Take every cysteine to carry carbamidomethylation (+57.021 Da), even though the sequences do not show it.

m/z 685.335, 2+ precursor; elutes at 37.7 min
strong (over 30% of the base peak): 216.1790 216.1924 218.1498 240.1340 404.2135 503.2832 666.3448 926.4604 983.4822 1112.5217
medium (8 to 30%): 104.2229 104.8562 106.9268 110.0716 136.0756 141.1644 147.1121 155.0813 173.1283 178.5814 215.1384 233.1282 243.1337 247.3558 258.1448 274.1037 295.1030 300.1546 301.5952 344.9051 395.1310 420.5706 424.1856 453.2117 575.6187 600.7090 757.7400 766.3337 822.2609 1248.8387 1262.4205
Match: GSIEGPYYVADAK
Chance of being right: 99%
Modifications: none | Chemical formula: C62H92N14O21 | Theoretical neutral mass: 1368.6561 Da | Explained intensity: 54% | Order not shown by the fragments: G1-I3, P6-Y7, A10-D11
Peak labels:
983.4822: y9
240.1340: b3-H2O
926.4604: y8
404.2135: y4
1112.5217: y10
218.1498: y2
503.2832: y5
666.3448: y6
258.1448: b3
424.1856: int. PYY
243.1337: int. IE
136.0756: immonium Y
215.1384: int. IE-CO
147.1121: y1
155.0813: int. GP
300.1546: int. IEG

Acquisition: The enzyme used for digestion was trypsin. Note that the data were acquired on Q Exactive with HCD fragmentation.